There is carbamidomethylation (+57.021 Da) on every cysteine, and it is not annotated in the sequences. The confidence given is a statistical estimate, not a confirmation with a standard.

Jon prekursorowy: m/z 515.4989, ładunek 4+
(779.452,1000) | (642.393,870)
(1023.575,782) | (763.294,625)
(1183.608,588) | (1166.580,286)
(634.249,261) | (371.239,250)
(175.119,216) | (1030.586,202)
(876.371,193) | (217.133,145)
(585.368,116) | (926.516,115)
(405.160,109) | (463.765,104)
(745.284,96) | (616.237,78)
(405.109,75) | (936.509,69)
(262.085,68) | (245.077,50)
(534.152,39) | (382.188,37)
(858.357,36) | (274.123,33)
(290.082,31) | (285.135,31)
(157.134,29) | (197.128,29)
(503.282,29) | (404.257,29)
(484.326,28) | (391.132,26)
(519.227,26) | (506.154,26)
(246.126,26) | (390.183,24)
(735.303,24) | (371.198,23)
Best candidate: KTCEDELCPFHGTLPVR - 99%
Modified residues: only the fixed ones
Mass error: +0.1 ppm
Protein: Small ribosomal subunit protein uS17 (rps17p, A0A060HH64)
Protein positions: 14-30
Species: Nitrososphaera viennensis
Neutral mass: 2057.966 Da
Fragment ions:
(779.452,1000) y(7) | (642.393,870) y(6)
(1023.575,782) y(9) | (763.294,625) b(6)
(1183.608,588) y(10) | (1166.580,286) y(10)-NH3
(634.249,261) b(5) | (371.239,250) y(3)
(175.119,216) y(1) | (1030.586,202) ?
(876.371,193) b(7) | (217.133,145) ?
(585.368,116) y(5) | (926.516,115) y(8)
(405.160,109) int(CPF) | (463.765,104) y(8)(2+)
(745.284,96) b(6)-H2O | (616.237,78) b(5)-H2O
(405.109,75) int(CED) | (936.509,69) ?
(262.085,68) int(TC) | (245.077,50) int(ED)
(534.152,39) int(CEDE) | (382.188,37) int(PFH)
(858.357,36) b(7)-H2O | (274.123,33) int(LC)
(290.082,31) int(CE) | (285.135,31) int(FH)
(157.134,29) ? | (197.128,29) int(PV)
(503.282,29) y(9)-H2O(2+) | (404.257,29) ?
(484.326,28) y(4) | (391.132,26) ?
(519.227,26) b(4) | (506.154,26) int(TCED)
(246.126,26) int(LC-CO) | (390.183,24) b(3)
(735.303,24) ? | (371.198,23) ?

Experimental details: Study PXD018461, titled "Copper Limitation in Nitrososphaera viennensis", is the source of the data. Species of origin: Nitrososphaera viennensis EN76. Conditions of this sample: strain: EN76; material: cells; treatment: copper limitation (TETA chelator); time: 13 days; extract: TRIzol protein extract. The protein sample was treated with trypsin for digestion. Instrument = Q Exactive Plus. Note that fragments of known charge are reported as if singly charged.